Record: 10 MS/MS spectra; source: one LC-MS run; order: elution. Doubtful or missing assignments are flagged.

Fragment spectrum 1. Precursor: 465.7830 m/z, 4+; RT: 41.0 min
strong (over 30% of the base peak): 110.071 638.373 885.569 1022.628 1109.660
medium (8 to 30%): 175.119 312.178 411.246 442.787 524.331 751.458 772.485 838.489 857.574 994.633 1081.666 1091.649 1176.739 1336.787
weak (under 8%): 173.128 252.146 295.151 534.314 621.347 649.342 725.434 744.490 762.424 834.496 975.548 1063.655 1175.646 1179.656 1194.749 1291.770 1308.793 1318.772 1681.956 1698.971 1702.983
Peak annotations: 638.373 [b3 +[TMTpro]-FVS] | 751.458 [b4 +I] | 838.489 [b5 +S]
Candidates:
1. [TMTpro]-FVSISDLFVPK[TMTpro] (confidence 80%)

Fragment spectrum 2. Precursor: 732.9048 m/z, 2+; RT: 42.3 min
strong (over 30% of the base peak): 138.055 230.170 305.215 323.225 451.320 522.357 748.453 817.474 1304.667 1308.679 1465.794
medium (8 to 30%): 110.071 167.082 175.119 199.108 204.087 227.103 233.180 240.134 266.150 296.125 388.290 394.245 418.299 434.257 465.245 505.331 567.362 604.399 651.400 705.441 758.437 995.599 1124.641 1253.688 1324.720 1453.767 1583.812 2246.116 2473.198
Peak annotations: 451.320 [y1 +K[TMTpro]] | 758.437 [y4 +GSY] | 465.245 [b1 +[TMTpro]-C[Carbamidomethyl]] | 305.215 [cleaved tag]
Candidates:
1. [TMTpro]-C[Carbamidomethyl]IEGSYK[TMTpro] (confidence 90%)
Mods: a TMTpro tag on the N-terminus, carbamidomethylation on C1 and a TMTpro tag on K7 | Residues whose order the peaks leave open: I2-E3, G4-Y6

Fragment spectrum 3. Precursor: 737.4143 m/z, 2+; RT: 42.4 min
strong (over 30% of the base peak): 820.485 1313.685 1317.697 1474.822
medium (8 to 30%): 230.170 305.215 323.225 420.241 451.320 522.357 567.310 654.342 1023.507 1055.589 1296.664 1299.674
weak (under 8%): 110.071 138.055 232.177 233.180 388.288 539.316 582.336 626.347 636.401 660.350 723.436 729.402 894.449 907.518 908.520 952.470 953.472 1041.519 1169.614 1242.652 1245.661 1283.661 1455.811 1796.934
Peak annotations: 451.320 [y1 +K[TMTpro]] | 522.357 [y2 +A] | 636.401 [y3 +N] | 723.436 [y4 +S] | 820.485 [y5 +P] | 907.518 [y6 +S] | 420.241 [b1 +[TMTpro]-D] | 567.310 [b2 +F] | 654.342 [b3 +S] | 952.470 [b6 +PSN] | 1023.507 [b7 +A] | 539.316 [a2] | 626.347 [a3] | 305.215 [cleaved tag]
Candidates:
1. [TMTpro]-DFSPSNAK[TMTpro] (confidence 99%)
Mods: a TMTpro tag on the N-terminus and a TMTpro tag on K8 | Residues whose order the peaks leave open: none

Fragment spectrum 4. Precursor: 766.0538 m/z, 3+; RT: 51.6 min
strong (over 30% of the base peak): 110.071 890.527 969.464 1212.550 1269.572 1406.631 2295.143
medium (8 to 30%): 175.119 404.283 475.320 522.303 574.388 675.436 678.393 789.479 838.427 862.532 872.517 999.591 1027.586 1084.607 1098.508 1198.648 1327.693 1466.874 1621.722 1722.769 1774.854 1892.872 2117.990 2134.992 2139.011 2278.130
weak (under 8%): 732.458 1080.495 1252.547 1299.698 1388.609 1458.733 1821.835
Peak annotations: 175.119 [y1 +R] | 522.303 [y4 +YLA] | 678.393 [y6 +GV] | 838.427 [y7 +C[Carbamidomethyl]] | 969.464 [y8 +M] | 1098.508 [y9 +E] | 1212.550 [y10 +N] | 1269.572 [y11 +G] | 1406.631 [y12 +H] | 1621.722 [y15 +GGT] | 1722.769 [y16 +T] | 1821.835 [y17 +V] | 1892.872 [y18 +A] | 404.283 [b1 +[TMTpro]-V] | 475.320 [b2 +A] | 574.388 [b3 +V] | 675.436 [b4 +T] | 732.458 [b5 +G] | 789.479 [b6 +G] | 890.527 [b7 +T] | 1027.586 [b8 +H] | 1084.607 [b9 +G] | 1198.648 [b10 +N] | 1327.693 [b11 +E] | 1458.733 [b12 +M] | 1774.854 [b15 +C[Carbamidomethyl]GV] | 1080.495 [y9-H2O] | 1252.547 [y11-NH3] | 1388.609 [y12-H2O] | 872.517 [b7-H2O] | 862.532 [a7] | 999.591 [a8] | 1299.698 [a11] | 110.071 [imm(H)]
Candidates:
1. [TMTpro]-VAVTGGTHGNEMC[Carbamidomethyl]GVYLAR (confidence 99%)
Mods: a TMTpro tag on the N-terminus and carbamidomethylation on C13 | Residues whose order the peaks leave open: G14-V15, Y16-A18

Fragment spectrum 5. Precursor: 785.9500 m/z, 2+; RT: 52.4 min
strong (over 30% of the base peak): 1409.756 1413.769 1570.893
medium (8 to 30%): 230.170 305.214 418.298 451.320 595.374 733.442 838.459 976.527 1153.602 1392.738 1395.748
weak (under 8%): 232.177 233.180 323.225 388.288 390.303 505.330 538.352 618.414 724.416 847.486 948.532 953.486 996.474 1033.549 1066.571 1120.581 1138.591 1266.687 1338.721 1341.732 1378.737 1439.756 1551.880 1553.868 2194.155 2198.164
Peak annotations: 451.320 [y1 +K[TMTpro]] | 538.352 [y2 +S] | 595.374 [y3 +G] | 724.416 [y4 +E] | 838.459 [y5 +N] | 953.486 [y6 +D] | 1066.571 [y7 +L] | 1153.602 [y8 +S] | 418.298 [b1 +[TMTpro]-L] | 505.330 [b2 +S] | 618.414 [b3 +L] | 733.442 [b4 +D] | 847.486 [b5 +N] | 976.527 [b6 +E] | 1033.549 [b7 +G] | 1120.581 [b8 +S] | 390.303 [a1] | 948.532 [a6] | 1570.893 [parent] | 305.214 [cleaved tag]
Candidates:
1. [TMTpro]-LSLDNEGSK[TMTpro] (confidence 99%)
Mods: a TMTpro tag on the N-terminus and a TMTpro tag on K9 | Residues whose order the peaks leave open: none

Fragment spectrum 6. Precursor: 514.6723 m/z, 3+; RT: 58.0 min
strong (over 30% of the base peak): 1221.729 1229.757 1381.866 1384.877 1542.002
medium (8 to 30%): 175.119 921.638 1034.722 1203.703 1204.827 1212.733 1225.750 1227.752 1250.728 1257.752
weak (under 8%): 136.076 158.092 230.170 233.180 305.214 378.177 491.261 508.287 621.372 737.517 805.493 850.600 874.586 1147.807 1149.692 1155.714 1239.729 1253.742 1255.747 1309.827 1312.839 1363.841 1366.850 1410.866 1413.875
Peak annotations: 175.119 [y1 +R] | 508.287 [y4 +LGY] | 621.372 [y5 +I] | 805.493 [y7 +IA] | 737.517 [b1 +[TMTpro]-K[TMTpro]] | 850.600 [b2 +I] | 921.638 [b3 +A] | 1034.722 [b4 +I] | 1147.807 [b5 +L] | 1204.827 [b6 +G] | 158.092 [y1-NH3] | 378.177 [y3-NH3] | 491.261 [y4-NH3] | 1542.002 [parent] | 136.076 [imm(Y)] | 305.214 [cleaved tag]
Candidates:
1. [TMTpro]-K[TMTpro]IAILGYR (confidence 75%)
2. [TMTpro]-K[TMTpro]LAILGYR (confidence 15%)

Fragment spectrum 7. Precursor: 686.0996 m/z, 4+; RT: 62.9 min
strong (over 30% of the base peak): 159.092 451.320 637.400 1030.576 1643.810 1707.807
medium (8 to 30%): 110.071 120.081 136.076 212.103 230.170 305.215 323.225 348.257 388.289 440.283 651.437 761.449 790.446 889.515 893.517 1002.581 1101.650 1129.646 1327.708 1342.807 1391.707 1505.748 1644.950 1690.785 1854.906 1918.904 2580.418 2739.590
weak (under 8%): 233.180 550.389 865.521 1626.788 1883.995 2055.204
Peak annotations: 451.320 [y1 +K[TMTpro]] | 637.400 [y2 +W] | 893.517 [b5] | 1030.576 [b6 +H] | 1129.646 [b7 +V] | 1391.707 [b9 +M[Oxidation]D] | 1505.748 [b10 +N] | 1707.807 [b12 +SD] | 1918.904 [b14 +PN] | 1327.708 [b9-CH4SO] | 1643.810 [b12-CH4SO] | 1690.785 [b12-NH3] | 1854.906 [b14-CH4SO] | 865.521 [a5] | 1002.581 [a6] | 1101.650 [a7] | 212.103 [int(PN)] | 110.071 [imm(H)] | 120.081 [imm(F)] | 159.092 [imm(W)] | 305.215 [cleaved tag]
Candidates:
1. [TMTpro]-RGDFIHVM[Oxidation]DNSDPNWWK[TMTpro] (confidence 99%)
Mods: a TMTpro tag on the N-terminus, oxidation on M8 and a TMTpro tag on K17 | Residues whose order the peaks leave open: R1-I5, M8-D9, S11-D12, P13-N14

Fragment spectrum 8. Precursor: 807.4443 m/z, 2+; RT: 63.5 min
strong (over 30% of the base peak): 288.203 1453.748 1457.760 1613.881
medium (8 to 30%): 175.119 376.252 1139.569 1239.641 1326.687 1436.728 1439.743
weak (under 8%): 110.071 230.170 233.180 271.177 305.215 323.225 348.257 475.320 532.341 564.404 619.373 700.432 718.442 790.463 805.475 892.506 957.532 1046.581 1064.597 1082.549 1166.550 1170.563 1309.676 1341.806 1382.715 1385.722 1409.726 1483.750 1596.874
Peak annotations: 175.119 [y1 +R] | 288.203 [y2 +I] | 1082.549 [y10] | 1139.569 [y11 +G] | 376.252 [b1 +[TMTpro]-A] | 475.320 [b2 +V] | 532.341 [b3 +G] | 619.373 [b4 +S] | 718.442 [b5 +V] | 805.475 [b6 +S] | 892.506 [b7 +S] | 1064.597 [b9 +TA] | 1326.687 [b11 +FD] | 271.177 [y2-NH3] | 700.432 [b5-H2O] | 1046.581 [b9-H2O] | 348.257 [a1] | 1613.881 [parent] | 305.215 [cleaved tag]
Candidates:
1. [TMTpro]-AVGSVSSTAFDIR (confidence 99%)
Mods: a TMTpro tag on the N-terminus | Residues whose order the peaks leave open: T8-A9, F10-D11

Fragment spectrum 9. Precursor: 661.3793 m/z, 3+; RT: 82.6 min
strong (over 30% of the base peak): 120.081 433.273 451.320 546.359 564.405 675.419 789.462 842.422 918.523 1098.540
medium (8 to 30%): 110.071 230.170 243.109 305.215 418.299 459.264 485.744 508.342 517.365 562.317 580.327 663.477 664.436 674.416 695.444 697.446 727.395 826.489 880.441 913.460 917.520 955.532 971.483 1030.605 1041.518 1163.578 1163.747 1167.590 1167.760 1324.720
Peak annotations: 451.320 [y1 +K[TMTpro]] | 564.405 [y2 +L] | 695.444 [y3 +M] | 433.273 [b1 +[TMTpro]-Q] | 546.359 [b2 +I] | 674.416 [b3 +Q] | 305.215 [cleaved tag]
Candidates:
1. [TMTpro]-QIQNQLEEMLK[TMTpro] (confidence 99%)
Mods: a TMTpro tag on the N-terminus and a TMTpro tag on K11 | Residues whose order the peaks leave open: N4-E8

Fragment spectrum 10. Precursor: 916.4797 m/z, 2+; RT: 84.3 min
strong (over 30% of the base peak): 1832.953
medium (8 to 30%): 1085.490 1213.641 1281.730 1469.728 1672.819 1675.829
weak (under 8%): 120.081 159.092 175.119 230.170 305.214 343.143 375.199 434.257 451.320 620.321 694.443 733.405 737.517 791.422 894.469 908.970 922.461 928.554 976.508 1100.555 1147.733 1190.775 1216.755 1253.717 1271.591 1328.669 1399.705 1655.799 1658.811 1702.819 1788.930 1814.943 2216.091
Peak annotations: 175.119 [y1 +R] | 434.257 [b1 +[TMTpro]-E] | 620.321 [b3 +AD] | 733.405 [b4 +I] | 120.081 [imm(F)] | 305.214 [cleaved tag]
Candidates:
1. [TMTpro]-EADIQNFTSFISR (confidence 90%)
Mods: a TMTpro tag on the N-terminus | Residues whose order the peaks leave open: A2-D3, Q5-S12

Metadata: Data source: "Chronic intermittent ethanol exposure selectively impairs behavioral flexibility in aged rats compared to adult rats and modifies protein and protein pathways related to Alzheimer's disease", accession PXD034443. The sample derives from Rattus norvegicus. Recorded for this sample: material: hippocampus; time: aged (70 weeks old at start); tmt mix: ethanol gavage and water gavage rats; fraction: 3. Digested with trypsin. Data were collected on Q Exactive HF.